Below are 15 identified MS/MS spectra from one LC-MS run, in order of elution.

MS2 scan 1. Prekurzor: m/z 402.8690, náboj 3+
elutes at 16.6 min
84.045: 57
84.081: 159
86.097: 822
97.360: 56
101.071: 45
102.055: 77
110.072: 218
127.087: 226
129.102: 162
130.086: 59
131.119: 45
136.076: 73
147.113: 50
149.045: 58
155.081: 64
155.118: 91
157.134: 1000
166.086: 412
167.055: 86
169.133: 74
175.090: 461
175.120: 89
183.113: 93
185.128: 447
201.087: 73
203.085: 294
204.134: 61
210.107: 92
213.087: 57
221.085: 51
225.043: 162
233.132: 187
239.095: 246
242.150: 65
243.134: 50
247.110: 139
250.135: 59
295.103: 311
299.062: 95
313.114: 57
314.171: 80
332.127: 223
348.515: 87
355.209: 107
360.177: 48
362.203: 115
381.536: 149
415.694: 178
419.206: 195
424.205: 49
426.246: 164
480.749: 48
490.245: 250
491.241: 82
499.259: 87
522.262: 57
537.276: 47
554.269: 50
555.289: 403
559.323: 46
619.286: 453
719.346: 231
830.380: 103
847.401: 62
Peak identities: 86.097 = imm. L/I, 719.346 = y7, 110.072 = imm. H, 415.694 = y8-17^2, 129.102 = y1-18, 84.081 = imm. K-17, 381.536 = precursor-64^3, 247.110 = b2, 362.203 = y4, 830.380 = y8-17, 183.113 = b2-64, 499.259 = y5, 136.076 = imm. Y, 847.401 = y8, 204.134 = y2, 130.086 = y1-17, 250.135 = y5^2, 84.045 = imm. Q-17, 554.269 = y10^2, 147.113 = y1, 424.205 = y8^2, 360.177 = y7^2, 480.749 = y9^2, 101.071 = imm. Q
Ranking:
1) VM[Oxidation]IQGYHGTGK (0.99)
Precursor mass error: -0.9 ppm
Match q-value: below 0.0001
Measured neutral mass: 1205.585 Da
Probable co-eluting peptide: ALEAPM[Oxidation]R [z=2] - 175.120 = y1, 185.128 = b2, 314.171 = b3, 419.206 = y3, 490.245 = y4, 619.286 = y5

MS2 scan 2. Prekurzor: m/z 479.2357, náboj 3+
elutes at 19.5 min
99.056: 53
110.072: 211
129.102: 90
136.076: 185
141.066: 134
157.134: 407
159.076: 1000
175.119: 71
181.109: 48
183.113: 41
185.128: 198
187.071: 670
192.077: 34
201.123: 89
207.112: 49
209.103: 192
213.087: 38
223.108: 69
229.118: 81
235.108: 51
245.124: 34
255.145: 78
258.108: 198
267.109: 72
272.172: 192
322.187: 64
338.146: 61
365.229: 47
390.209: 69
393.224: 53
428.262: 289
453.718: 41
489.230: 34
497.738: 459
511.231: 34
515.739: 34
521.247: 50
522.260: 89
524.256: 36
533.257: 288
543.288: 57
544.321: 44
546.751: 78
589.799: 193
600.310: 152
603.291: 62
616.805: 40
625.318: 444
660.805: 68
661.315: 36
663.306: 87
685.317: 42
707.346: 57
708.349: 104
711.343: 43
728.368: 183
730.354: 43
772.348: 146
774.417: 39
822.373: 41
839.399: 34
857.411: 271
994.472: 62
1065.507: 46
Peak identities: 159.076 = a2, 187.071 = b2, 497.738 = y9^2, 625.318 = y12^2, 157.134 = internal AL-28, 428.262 = y4, 533.257 = y10^2, 857.411 = y8, 110.072 = imm. H, 258.108 = b3, 185.128 = internal AL, 589.799 = y11^2, 272.172 = y2, 209.103 = internal AH, 728.368 = y7, 600.310 = y6, 255.145 = y2-17, 267.109 = internal HE, 175.119 = y1, 322.187 = internal LAH, 994.472 = y9, 338.146 = internal AHE, 543.288 = y5, 393.224 = internal ALAH, 181.109 = internal AH-28, 1065.507 = y10, 711.343 = y7-17, 616.805 = y12-17^2, 524.256 = y10-18^2, 839.399 = y8-18, 489.230 = y9-17^2
Ranking:
1) DAALAHEQGDGVPR (0.99)
Precursor mass error: +0.1 ppm
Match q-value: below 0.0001
Measured neutral mass: 1434.685 Da

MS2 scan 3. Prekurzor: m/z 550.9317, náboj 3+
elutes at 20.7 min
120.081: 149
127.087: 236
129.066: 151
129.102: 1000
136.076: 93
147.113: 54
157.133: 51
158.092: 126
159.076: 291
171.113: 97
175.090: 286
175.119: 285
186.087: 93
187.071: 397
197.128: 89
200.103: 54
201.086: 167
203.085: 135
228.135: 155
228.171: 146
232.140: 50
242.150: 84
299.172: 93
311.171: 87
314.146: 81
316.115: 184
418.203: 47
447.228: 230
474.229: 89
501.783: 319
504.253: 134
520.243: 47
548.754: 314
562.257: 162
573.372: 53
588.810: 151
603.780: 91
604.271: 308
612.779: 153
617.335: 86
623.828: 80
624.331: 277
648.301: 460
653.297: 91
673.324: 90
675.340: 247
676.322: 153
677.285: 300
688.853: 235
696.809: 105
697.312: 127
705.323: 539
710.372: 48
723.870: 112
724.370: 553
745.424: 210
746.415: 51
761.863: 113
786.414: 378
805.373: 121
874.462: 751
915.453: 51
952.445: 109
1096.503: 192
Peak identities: 705.323 = y14^2, 648.301 = y13^2, 548.754 = y11^2, 604.271 = y12-17^2, 677.285 = y7, 175.119 = y1, 447.228 = y5, 1096.503 = y11, 562.257 = y6, 612.779 = y12^2, 129.066 = b2, 120.081 = imm. F, 697.312 = y14-17^2 iso1, 158.092 = y1-17, 805.373 = y8, 761.863 = y15^2, 952.445 = y9, 696.809 = y14-17^2, 299.172 = internal ALN, 603.780 = y12-18^2, 242.150 = b3, 314.146 = internal NAQ, 520.243 = y10^2
Ranking:
1) GALNAQGSFKDDGSGAR (0.99)
Precursor mass error: -1.5 ppm
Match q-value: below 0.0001
Measured neutral mass: 1649.773 Da

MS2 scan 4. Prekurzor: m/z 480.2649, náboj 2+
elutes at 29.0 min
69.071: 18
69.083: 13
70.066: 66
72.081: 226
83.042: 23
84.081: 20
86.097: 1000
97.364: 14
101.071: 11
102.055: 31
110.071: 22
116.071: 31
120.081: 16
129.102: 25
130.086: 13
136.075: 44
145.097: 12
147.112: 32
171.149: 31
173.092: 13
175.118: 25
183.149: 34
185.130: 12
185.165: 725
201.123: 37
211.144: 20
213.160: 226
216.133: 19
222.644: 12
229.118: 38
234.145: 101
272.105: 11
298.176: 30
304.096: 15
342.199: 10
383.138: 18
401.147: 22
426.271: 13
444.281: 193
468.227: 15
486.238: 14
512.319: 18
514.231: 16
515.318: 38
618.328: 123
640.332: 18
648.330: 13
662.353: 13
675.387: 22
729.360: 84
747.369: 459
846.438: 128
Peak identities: 86.097 = imm. L/I, 185.165 = a2, 747.369 = y7, 72.081 = imm. V, 213.160 = b2, 444.281 = y4, 846.438 = y8, 618.328 = y6, 234.145 = y2, 729.360 = y7-18, 70.066 = imm. P, 515.318 = y5, 229.118 = internal VE, 201.123 = internal IS, 183.149 = internal PI-28, 147.112 = y1, 102.055 = imm. E, 298.176 = internal PIS, 129.102 = y1-18, 401.147 = internal ECAP, 211.144 = internal PI, 84.081 = imm. K-17, 216.133 = y2-18, 304.096 = internal ECA, 130.086 = y1-17, 426.271 = y4-18, 222.644 = y4^2, 272.105 = internal CAP, 342.199 = b3
Ranking:
1) IVECAPISK (0.90)
Measured neutral mass: 958.515 Da

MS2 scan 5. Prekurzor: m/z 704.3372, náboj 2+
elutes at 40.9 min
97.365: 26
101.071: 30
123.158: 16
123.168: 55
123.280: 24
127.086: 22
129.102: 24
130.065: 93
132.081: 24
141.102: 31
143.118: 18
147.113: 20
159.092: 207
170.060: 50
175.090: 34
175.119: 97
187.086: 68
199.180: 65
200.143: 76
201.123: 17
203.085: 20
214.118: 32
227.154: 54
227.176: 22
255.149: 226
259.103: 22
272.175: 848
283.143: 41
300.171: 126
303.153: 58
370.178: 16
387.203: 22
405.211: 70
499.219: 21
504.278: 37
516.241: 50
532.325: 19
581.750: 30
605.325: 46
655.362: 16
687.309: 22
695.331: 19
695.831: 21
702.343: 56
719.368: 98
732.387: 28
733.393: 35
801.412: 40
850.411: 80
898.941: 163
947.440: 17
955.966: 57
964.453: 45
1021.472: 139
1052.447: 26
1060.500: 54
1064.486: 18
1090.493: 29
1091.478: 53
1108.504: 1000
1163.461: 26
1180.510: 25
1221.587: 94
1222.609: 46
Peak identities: 1108.504 = y10, 272.175 = a2, 159.092 = imm. W, 1021.472 = y9, 300.171 = b2, 719.368 = y6, 175.119 = y1, 1221.587 = y11, 850.411 = y7, 405.211 = y3, 702.343 = y6-17, 1091.478 = y10-17, 605.325 = y5, 964.453 = y8, 504.278 = y4, 1090.493 = y10-18, 387.203 = b3, 259.103 = internal SGN, 695.831 = precursor-17^2, 695.331 = precursor-18^2, 201.123 = internal IS
Ranking:
1) WISGNMNTVTER (0.99)
Precursor mass error: -1.0 ppm
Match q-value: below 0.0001
Measured neutral mass: 1406.660 Da

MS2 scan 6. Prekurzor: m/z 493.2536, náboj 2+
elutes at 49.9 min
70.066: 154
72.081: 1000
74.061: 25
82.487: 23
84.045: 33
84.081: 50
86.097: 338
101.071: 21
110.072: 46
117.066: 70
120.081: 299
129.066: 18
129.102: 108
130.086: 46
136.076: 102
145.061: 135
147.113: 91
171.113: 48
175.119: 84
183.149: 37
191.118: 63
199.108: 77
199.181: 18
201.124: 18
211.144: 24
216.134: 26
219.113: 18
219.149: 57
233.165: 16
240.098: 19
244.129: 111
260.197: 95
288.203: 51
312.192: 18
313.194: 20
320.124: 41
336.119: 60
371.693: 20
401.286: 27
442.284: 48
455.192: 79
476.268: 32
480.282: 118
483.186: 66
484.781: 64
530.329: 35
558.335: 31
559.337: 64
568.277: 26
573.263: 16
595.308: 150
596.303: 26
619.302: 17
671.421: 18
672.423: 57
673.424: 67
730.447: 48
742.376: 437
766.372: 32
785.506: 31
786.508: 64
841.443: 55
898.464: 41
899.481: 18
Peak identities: 72.081 = imm. V, 742.376 = y6, 86.097 = imm. L/I, 120.081 = imm. F, 595.308 = y5, 145.061 = b2, 480.282 = y4, 244.129 = b3, 129.102 = y1-18, 136.076 = imm. Y, 260.197 = y2, 147.113 = y1, 117.066 = a2, 483.186 = internal FDGY, 336.119 = internal DGY, 841.443 = y7, 84.081 = imm. K-17, 130.086 = y1-17, 320.124 = internal FDG, 898.464 = y8, 216.134 = a3, 371.693 = y6^2
Ranking:
1) SGVFDGYIK (0.99)
Precursor mass error: +1.0 ppm
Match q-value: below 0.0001
Measured neutral mass: 984.493 Da

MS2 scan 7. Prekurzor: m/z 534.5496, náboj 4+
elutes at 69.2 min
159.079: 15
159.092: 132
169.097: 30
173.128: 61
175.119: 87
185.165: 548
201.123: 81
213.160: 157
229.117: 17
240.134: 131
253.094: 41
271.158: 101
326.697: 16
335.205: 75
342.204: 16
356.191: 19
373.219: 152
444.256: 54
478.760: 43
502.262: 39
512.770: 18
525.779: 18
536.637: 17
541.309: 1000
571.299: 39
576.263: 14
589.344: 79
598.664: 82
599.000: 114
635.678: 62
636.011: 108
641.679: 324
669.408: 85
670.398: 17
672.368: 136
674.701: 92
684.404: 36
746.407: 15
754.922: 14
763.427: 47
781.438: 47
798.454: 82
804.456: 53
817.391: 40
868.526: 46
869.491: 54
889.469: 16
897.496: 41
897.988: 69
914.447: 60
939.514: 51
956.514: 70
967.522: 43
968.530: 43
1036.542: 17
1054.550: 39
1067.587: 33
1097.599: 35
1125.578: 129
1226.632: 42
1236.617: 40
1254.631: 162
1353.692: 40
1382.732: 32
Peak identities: 541.309 = y5, 185.165 = a2, 641.679 = y16^3, 213.160 = b2, 373.219 = y3, 159.092 = imm. W, 1125.578 = y10-17, 599.000 = y15^3 iso1, 271.158 = y5^2, 674.701 = y17^3, 175.119 = y1, 669.408 = y6, 598.664 = y15^3, 798.454 = y7, 201.123 = internal VE-28, 335.205 = y6^2, 956.514 = y9, 444.256 = y4, 869.491 = y8, 804.456 = y14^2, 478.760 = y9^2, 897.496 = y15^2, 571.299 = internal EWVR, 169.097 = internal PA, 356.191 = y3-17, 229.117 = internal VE, 536.637 = y14^3, 342.204 = b3, 746.407 = y13-17^2, 754.922 = y13^2
Ranking:
1) LVEWVRPLWSAEKPAPTR (0.99)
Precursor mass error: +0.3 ppm
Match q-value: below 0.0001
Measured neutral mass: 2134.169 Da

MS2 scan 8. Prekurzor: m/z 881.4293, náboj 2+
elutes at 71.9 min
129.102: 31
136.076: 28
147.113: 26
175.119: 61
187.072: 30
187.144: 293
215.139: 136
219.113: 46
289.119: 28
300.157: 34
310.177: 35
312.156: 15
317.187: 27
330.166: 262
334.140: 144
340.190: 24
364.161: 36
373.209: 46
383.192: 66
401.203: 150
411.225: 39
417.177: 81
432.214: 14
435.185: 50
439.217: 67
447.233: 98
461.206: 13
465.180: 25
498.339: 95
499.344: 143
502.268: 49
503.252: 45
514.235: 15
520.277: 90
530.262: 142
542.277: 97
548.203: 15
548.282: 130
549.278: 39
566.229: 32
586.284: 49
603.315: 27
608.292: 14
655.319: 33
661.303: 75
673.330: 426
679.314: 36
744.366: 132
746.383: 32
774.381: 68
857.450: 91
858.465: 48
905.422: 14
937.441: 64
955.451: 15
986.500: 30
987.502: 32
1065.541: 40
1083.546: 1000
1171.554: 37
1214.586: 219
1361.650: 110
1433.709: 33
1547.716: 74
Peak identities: 1083.546 = y9, 673.330 = y5, 187.144 = a2, 330.166 = b3, 1214.586 = y10, 401.203 = b4, 334.140 = internal DAF, 530.262 = b5-18, 215.139 = b2, 744.366 = y6, 1361.650 = y11, 447.233 = y3, 542.277 = y9^2, 857.450 = y7, 661.303 = b6-18, 1547.716 = y13, 383.192 = b4-18, 373.209 = a4, 219.113 = internal AF, 1065.541 = y9-18, 411.225 = internal PELA, 364.161 = internal PEH, 679.314 = b6, 310.177 = y2, 300.157 = internal LDA, 655.319 = y5-18, 987.502 = y8 iso1, 129.102 = y1-18, 986.500 = y8, 187.072 = internal DA, 136.076 = imm. Y, 147.113 = y1, 465.180 = internal DAFM, 312.156 = b3-18
Ranking:
1) TLDAFMPELAPEHYK (0.99)
Precursor mass error: -0.2 ppm
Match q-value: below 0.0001
Measured neutral mass: 1760.844 Da

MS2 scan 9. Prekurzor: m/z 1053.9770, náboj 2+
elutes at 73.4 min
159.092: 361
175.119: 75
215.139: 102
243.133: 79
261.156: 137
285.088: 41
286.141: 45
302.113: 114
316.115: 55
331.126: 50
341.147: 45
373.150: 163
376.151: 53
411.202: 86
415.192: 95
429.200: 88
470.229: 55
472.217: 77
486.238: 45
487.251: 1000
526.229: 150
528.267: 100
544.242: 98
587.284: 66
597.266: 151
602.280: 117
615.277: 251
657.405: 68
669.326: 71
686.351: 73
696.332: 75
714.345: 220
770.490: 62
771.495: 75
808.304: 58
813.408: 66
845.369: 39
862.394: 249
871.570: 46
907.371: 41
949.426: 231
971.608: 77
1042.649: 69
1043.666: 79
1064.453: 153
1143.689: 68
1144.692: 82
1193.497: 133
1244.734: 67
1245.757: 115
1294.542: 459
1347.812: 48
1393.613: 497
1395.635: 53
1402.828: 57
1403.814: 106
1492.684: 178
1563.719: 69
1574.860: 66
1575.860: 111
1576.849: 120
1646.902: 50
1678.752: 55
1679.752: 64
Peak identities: 487.251 = y4, 1393.613 = y12, 1294.542 = y11, 159.092 = imm. W, 615.277 = b5, 862.394 = y7, 949.426 = y8, 714.345 = b6, 1492.684 = y13, 373.150 = internal WDA, 1064.453 = y9, 597.266 = b5-18, 526.229 = b4-18, 261.156 = y2, 1193.497 = y10, 602.280 = y5, 302.113 = internal WD, 215.139 = a2, 544.242 = b4, 411.202 = b3-18, 243.133 = b2, 472.217 = internal WDAV, 696.332 = b6-18, 686.351 = a6, 1563.719 = y14, 587.284 = a5, 813.408 = b7, 1679.752 = y15 iso1, 470.229 = y4-17, 1678.752 = y15, 376.151 = internal PYD, 286.141 = internal DAV, 486.238 = internal LWDA, 341.147 = internal PEN, 845.369 = y7-17
Ranking:
1) ELWDAVVTEDSPYDPENK (0.99)
Precursor mass error: -1.7 ppm
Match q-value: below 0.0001
Measured neutral mass: 2105.939 Da

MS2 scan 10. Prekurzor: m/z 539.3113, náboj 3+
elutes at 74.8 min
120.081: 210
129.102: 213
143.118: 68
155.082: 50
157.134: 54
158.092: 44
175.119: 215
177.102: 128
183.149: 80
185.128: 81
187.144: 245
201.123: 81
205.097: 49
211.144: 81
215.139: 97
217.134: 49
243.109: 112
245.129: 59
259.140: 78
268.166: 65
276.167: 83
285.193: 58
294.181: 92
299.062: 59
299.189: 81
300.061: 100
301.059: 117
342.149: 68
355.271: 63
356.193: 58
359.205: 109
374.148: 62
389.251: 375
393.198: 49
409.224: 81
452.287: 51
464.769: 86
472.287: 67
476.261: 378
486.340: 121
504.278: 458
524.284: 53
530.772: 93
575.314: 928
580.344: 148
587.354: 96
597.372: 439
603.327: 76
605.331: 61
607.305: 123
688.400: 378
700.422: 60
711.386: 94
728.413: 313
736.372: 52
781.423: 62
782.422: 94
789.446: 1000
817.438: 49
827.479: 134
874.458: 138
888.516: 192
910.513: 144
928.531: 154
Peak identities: 789.446 = y7, 575.314 = y5, 504.278 = y4, 597.372 = b5, 688.400 = y6, 389.251 = y3, 728.413 = b6, 187.144 = internal TL-28, 175.119 = y1, 888.516 = y8, 928.531 = b8, 580.344 = b5-17, 910.513 = b8-18, 827.479 = b7, 243.109 = internal NQ, 215.139 = internal TL, 711.386 = b6-17, 464.769 = b8^2, 276.167 = y2, 299.189 = b5^2, 185.128 = internal LA, 201.123 = internal VT, 259.140 = y2-17, 355.271 = b3, 374.148 = internal NQM, 700.422 = a6, 356.193 = b6-17^2, 157.134 = internal LA-28, 452.287 = b4-17, 158.092 = y1-17
Ranking:
1) KIINQMVTLADLTR (0.99)
Precursor mass error: -0.4 ppm
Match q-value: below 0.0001
Measured neutral mass: 1614.912 Da
Probable co-eluting peptide: GFGPLMPGFR [z=2] - 205.097 = b2, 476.261 = y4, 607.305 = y5, 817.438 = y7, 874.458 = y8

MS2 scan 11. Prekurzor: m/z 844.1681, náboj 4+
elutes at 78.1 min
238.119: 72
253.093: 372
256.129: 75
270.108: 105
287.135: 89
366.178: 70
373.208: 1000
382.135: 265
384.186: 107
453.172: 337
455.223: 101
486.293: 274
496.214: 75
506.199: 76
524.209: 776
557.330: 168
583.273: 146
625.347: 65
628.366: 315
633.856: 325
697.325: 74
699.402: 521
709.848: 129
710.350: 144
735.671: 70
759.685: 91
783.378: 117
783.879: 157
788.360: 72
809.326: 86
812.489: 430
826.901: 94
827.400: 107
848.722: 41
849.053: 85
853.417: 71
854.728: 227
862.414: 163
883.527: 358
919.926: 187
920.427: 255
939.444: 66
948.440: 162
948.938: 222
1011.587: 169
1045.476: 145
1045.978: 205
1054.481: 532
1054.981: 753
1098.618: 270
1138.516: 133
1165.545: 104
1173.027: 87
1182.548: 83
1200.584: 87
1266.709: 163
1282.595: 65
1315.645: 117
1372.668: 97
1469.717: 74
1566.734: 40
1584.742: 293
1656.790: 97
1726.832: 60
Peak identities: 373.208 = y3, 524.209 = b5, 1054.981 = b21^2 iso1, 1054.481 = b21^2, 699.402 = y7, 812.489 = y8, 253.093 = b2, 883.527 = y9, 453.172 = b4, 633.856 = y13^2, 628.366 = y6, 486.293 = y4, 1098.618 = y11, 382.135 = b3, 920.427 = b18^2 iso1, 854.728 = b26^3, 948.938 = b19^2 iso1, 1045.978 = b21-17^2, 919.926 = b18^2, 1011.587 = y10, 557.330 = y5, 1266.709 = y13, 862.414 = b17^2, 948.440 = b19^2, 783.879 = b15^2 iso1, 583.273 = b11^2, 1045.476 = b21-18^2, 710.350 = b14^2 iso1, 1138.516 = b23^2, 709.848 = b14^2, 783.378 = b15^2, 827.400 = b16^2 iso1, 384.186 = internal PASQ, 270.108 = internal DGP, 1165.545 = b11, 455.223 = internal PASQA, 826.901 = b16^2, 287.135 = internal ASQ, 1173.027 = b24-18^2, 809.326 = b8, 506.199 = b5-18, 256.129 = internal PAS, 496.214 = b10-18^2, 238.119 = internal PAS-18, 788.360 = b24^3, 853.417 = b17-18^2, 735.671 = b22^3, 939.444 = b19-18^2, 625.347 = y13-17^2
Ranking:
1) DHEAAPGMVTRPGVFSADGPDPASQALAAALPEK (0.99)
Precursor mass error: +0.7 ppm
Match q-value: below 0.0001
Measured neutral mass: 3372.643 Da

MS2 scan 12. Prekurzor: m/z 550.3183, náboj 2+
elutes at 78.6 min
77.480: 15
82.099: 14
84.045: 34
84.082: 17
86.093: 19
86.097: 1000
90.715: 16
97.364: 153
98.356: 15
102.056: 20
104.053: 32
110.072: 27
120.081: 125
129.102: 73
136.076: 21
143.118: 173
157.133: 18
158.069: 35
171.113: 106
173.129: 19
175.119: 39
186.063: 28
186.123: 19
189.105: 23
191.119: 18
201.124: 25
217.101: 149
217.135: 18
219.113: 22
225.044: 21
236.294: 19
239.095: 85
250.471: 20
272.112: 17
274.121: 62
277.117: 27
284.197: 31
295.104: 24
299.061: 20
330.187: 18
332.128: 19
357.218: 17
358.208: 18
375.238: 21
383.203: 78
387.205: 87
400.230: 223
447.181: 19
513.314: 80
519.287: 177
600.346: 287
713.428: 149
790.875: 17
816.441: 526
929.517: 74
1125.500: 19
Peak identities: 86.097 = imm. L/I, 816.441 = y8, 600.346 = y6, 400.230 = y4, 143.118 = a2, 217.101 = internal IC, 713.428 = y7, 171.113 = b2, 387.205 = b4, 513.314 = y5, 383.203 = y4-17, 929.517 = y9, 175.119 = y1, 284.197 = b3, 201.124 = internal LS, 189.105 = internal IC-28, 173.129 = internal LS-28, 330.187 = internal LIC, 357.218 = y7^2
Ranking:
1) GLICLSLPGAR (0.90)
Measured neutral mass: 1098.622 Da

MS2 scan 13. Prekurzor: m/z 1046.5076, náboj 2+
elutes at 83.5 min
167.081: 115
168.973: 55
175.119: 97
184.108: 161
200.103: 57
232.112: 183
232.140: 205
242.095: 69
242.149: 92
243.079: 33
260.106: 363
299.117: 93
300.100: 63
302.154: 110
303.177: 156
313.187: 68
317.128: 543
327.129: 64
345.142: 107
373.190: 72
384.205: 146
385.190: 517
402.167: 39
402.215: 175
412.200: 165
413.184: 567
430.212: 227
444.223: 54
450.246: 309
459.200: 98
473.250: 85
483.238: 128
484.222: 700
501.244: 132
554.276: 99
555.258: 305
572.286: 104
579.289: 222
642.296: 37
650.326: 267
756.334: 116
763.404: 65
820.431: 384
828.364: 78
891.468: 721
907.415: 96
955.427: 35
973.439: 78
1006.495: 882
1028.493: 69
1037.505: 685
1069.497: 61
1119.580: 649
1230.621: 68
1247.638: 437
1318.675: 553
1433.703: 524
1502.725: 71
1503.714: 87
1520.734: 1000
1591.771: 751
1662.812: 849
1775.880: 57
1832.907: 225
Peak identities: 1520.734 = y15, 1006.495 = y10, 1662.812 = y17, 1591.771 = y16, 891.468 = y9, 484.222 = b5-17, 1037.505 = precursor-18^2, 1119.580 = y11, 413.184 = b4-17, 1318.675 = y13, 317.128 = b3, 1433.703 = y14, 1247.638 = y12, 820.431 = y8, 260.106 = b2, 450.246 = y4, 555.258 = b6-17, 650.326 = y6, 430.212 = b4, 1832.907 = y19, 579.289 = y5, 232.140 = y2, 232.112 = a2, 402.215 = a4, 412.200 = b4-18, 303.177 = y3, 501.244 = b5, 483.238 = b5-18, 756.334 = b8-18, 302.154 = internal MGI, 345.142 = internal AASD, 572.286 = b6, 554.276 = b6-18, 175.119 = y1, 299.117 = b3-18, 242.149 = internal QI, 1503.714 = y15-17, 473.250 = a5, 973.439 = b10, 373.190 = internal MGIA, 1502.725 = y15-18, 242.095 = b2-18, 1230.621 = y12-17, 313.187 = internal AQI, 763.404 = y7, 300.100 = b3-17, 1069.497 = b11-17, 200.103 = internal AQ, 1775.880 = y18, 642.296 = b7-17, 955.427 = b10-18, 243.079 = b2-17
Ranking:
1) QMGIAASDAQIDAGLAEFAGR (0.99)
Precursor mass error: -2.3 ppm
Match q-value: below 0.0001
Measured neutral mass: 2091.001 Da

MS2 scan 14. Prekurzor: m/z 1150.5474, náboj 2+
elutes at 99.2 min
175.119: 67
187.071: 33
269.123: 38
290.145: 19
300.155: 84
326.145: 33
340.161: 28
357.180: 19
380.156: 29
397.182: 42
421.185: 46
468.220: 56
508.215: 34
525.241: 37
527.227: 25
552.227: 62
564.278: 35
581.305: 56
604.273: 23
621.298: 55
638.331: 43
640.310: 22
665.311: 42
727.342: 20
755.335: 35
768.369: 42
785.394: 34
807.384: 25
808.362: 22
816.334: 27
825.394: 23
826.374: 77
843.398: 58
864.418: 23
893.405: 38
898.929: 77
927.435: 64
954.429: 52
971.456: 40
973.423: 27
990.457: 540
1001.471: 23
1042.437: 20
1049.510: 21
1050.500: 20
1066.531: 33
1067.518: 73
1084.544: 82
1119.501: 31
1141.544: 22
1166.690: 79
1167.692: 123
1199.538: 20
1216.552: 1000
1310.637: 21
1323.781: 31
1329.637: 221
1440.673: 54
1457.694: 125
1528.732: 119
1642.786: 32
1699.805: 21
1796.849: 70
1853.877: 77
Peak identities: 1216.552 = y10, 990.457 = y8, 1329.637 = y11, 1457.694 = y12, 1528.732 = y13, 300.155 = b3, 1084.544 = b11, 898.929 = y16^2, 826.374 = b9-17, 1853.877 = y17, 1067.518 = b11-17, 1796.849 = y16, 175.119 = y1, 927.435 = y17^2, 552.227 = y4, 843.398 = b9, 581.305 = internal PGNAQL, 468.220 = internal PGNAQ, 1440.673 = y12-17, 954.429 = b10-17, 421.185 = y3, 665.311 = y5, 971.456 = b10, 269.123 = internal PGN, 893.405 = y7, 755.335 = b8-17, 1066.531 = b11-18, 326.145 = internal GPGN, 187.071 = b2, 1642.786 = y14, 1119.501 = y9, 340.161 = internal PGNA, 973.423 = y8-17, 825.394 = b9-18, 640.310 = b7-18, 1141.544 = precursor-18^2, 1310.637 = b13, 1699.805 = y15, 290.145 = y2
Ranking:
1) GELFGPGNAQLPEPPMLMMDR (0.99)
Precursor mass error: +0.1 ppm
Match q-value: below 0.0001
Measured neutral mass: 2299.080 Da

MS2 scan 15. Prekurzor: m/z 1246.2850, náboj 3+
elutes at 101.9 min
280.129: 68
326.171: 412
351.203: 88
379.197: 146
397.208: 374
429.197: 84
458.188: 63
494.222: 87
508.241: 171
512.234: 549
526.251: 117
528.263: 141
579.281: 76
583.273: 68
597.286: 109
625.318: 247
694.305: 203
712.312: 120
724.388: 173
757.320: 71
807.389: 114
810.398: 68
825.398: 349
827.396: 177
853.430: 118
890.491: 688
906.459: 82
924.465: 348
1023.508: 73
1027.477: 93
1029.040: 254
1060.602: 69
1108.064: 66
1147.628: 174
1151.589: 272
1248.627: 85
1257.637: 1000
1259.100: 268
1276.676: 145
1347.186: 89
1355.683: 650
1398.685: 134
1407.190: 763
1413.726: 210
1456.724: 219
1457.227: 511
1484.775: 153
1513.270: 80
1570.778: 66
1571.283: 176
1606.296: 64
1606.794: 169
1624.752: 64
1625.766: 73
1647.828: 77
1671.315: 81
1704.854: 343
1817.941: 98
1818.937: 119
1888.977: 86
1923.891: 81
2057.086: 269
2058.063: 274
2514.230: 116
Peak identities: 1257.637 = y25^2, 1407.190 = y28^2, 890.491 = y8, 1355.683 = y27^2, 512.234 = internal PVEAD, 1457.227 = y29^2 iso1, 326.171 = internal PVE, 397.208 = b4, 825.398 = b8, 924.465 = b9, 1704.854 = y16, 1151.589 = y23^2, 2057.086 = y20, 1029.040 = y20^2, 625.318 = internal PVEADL, 1456.724 = y29^2, 1413.726 = y13, 694.305 = b7-18, 1571.283 = y31^2 iso1, 1147.628 = y11, 508.241 = b5-18, 1606.794 = y32^2 iso1, 1484.775 = y14, 379.197 = b4-18, 1276.676 = y12, 1398.685 = y28-17^2, 712.312 = b7, 1818.937 = y17 iso1, 526.251 = b5, 2514.230 = y25, 807.389 = b8-18, 597.286 = b6, 1817.941 = y17, 1027.477 = b10, 1347.186 = y27-17^2, 1888.977 = y18, 1248.627 = y25-18^2, 429.197 = internal EADL, 906.459 = b9-18, 1513.270 = y30^2, 1647.828 = y15, 579.281 = b6-18, 1060.602 = y10, 280.129 = b3-18, 1108.064 = y22^2, 1570.778 = y31^2, 1606.296 = y32^2, 458.188 = internal PDSGT
Ranking:
1) EAPVEADLVCPVPDSGTPAAIGYAHESGIPFGMGIIR (0.90)
Measured neutral mass: 3735.833 Da

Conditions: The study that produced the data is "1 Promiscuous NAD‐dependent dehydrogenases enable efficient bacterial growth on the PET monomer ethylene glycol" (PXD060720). Derived from Paracoccus denitrificans SD1. Conditions of this sample: material: cells. Proteins were digested with trypsin. Spectra from Orbitrap Exploris 480, fragmentation method HCD.